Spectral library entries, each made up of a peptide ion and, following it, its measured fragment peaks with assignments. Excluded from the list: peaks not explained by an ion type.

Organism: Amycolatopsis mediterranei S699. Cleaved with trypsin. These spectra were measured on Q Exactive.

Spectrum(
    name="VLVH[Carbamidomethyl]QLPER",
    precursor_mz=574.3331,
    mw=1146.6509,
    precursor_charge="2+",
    peak_list={84.045: (3, "E-H2O immonium"), 86.097: (31, "L/I immonium"), 101.071: (7, "Q immonium"), 102.055: (3, "E immonium"), 110.071: (10, "H immonium"), 175.119: (37, "y1"), 185.165: (37, "a2"), 213.159: (49, "b2"), 266.159: (3, "internal VH[Carbamidomethyl]-CO"), 294.156: (15, "internal VH[Carbamidomethyl]"), 323.146: (9, "internal H[Carbamidomethyl]Q"), 384.189: (7, "y3-NH3"), 401.214: (32, "y3"), 418.722: (100, "y6++"), 422.213: (6, "internal VH[Carbamidomethyl]Q"), 436.229: (3, "internal H[Carbamidomethyl]QL"), 459.250: (3, "y7-H2O++"), 459.745: (3, "y7-NH3++"), 468.256: (60, "y7++"), 478.311: (10, "a4"), 506.309: (12, "b4"), 514.298: (29, "y4"), 524.798: (24, "y8++"), 535.295: (7, "internal LVH[Carbamidomethyl]Q"), 565.819: (6, "precursor-NH3++"), 624.343: (3, "y5-H2O"), 625.332: (7, "y5-NH3"), 634.369: (18, "b5"), 642.357: (64, "y5"), 836.436: (62, "y6"), 935.504: (35, "y7"), 973.550: (5, "b8"), 1048.587: (6, "y8")}
)
Probability: 0.90

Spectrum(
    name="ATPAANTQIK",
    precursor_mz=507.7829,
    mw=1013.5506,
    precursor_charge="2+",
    peak_list={74.061: (10, "T immonium"), 84.045: (5, "Q-NH3 immonium"), 84.081: (13, "K-NH3 immonium"), 86.097: (24, "L/I immonium"), 101.071: (7, "Q immonium"), 129.102: (22, "y1-H2O"), 130.086: (9, "y1-NH3"), 141.102: (43, "internal PA-CO"), 145.097: (33, "a2"), 147.113: (20, "y1"), 155.081: (2, "b2-H2O"), 169.097: (39, "internal PA"), 173.092: (30, "b2"), 202.119: (2, "internal TQ-CO"), 230.113: (3, "internal TQ"), 240.134: (8, "internal PAA"), 252.134: (2, "b3-H2O"), 260.196: (7, "y2"), 344.158: (2, "internal NTQ"), 354.175: (5, "internal PAAN"), 388.253: (2, "y3"), 413.226: (6, "y8-NH3++"), 415.193: (2, "internal ANTQ"), 421.739: (100, "y8++"), 472.279: (6, "y4-NH3"), 489.300: (6, "y4"), 583.280: (11, "internal PAANTQ"), 603.349: (11, "y5"), 657.354: (5, "y6-NH3"), 674.382: (55, "y6"), 745.419: (60, "y7"), 842.473: (33, "y8")}
)
Probability: 0.99